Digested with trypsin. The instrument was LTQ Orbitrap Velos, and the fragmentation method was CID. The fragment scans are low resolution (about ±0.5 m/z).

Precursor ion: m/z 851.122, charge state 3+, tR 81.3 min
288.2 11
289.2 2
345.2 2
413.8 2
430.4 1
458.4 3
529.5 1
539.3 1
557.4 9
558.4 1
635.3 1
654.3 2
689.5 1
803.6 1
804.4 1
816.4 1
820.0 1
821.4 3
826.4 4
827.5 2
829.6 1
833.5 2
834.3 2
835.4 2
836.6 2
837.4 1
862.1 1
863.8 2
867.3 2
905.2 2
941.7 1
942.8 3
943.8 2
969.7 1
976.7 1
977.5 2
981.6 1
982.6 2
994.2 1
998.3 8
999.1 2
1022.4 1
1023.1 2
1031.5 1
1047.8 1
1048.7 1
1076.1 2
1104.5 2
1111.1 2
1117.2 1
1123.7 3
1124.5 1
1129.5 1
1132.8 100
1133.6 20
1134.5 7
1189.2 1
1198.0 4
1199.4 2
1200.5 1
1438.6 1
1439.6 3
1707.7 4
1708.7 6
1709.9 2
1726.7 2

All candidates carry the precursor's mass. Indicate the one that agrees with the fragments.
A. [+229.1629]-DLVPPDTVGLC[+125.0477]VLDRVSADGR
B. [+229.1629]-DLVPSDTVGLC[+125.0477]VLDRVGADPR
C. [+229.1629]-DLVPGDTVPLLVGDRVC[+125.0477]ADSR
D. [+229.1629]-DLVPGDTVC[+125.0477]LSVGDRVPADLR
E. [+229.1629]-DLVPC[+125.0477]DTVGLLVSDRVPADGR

Candidate D. A count of matched b and y ions gives 9 for A, 10 for B, 11 for C, 14 for D and 11 for E.

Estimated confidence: 99%
Annotation: 288.2 y2, 998.3 y18++, 1104.5 y20++, 345.2 b1, 458.4 b2, 557.4 b3, 1132.8 b19++, 1123.7 b19-H2O++, 558.4 b3 isotope